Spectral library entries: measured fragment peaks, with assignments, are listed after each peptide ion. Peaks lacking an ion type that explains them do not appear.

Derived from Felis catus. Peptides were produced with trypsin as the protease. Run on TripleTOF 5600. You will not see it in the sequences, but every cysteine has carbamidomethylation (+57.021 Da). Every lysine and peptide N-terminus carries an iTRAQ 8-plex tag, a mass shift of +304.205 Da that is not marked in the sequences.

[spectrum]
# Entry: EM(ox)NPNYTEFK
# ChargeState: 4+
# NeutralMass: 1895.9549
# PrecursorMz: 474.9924
|| mz || Int. || annotation ||
|| 136.076 || 48 || imm Y ||
|| 406.265 || 15 || a1 ||
|| 434.257 || 31 || b1 ||
|| 451.310 || 100 || y1 ||
|| 581.288 || 18 || b2 ||
|| 598.387 || 26 || y2 ||
|| 631.329 || 14 || b3-CH4SO ||
|| 695.320 || 19 || b3 ||
Match confidence: almost certain, 98%

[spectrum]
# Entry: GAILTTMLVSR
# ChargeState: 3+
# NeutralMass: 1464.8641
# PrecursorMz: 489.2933
|| mz || Int. || annotation ||
|| 158.092 || 13 || y1-NH3 ||
|| 175.118 || 28 || y1 ||
|| 217.135 || 26 || int ML-CO ||
|| 233.094 || 17 || int TM ||
|| 245.132 || 31 || int ML ||
|| 305.211 || 36 || cleaved tag ||
|| 361.219 || 13 || y3 ||
|| 362.230 || 71 || b1 ||
|| 405.281 || 41 || a2 ||
|| 433.269 || 100 || b2 ||
|| 474.313 || 33 || y4 ||
|| 546.352 || 48 || b3 ||
|| 605.338 || 15 || y5 ||
|| 706.398 || 14 || y6 ||
|| 807.441 || 20 || y7 ||
Match confidence: almost certain, 99%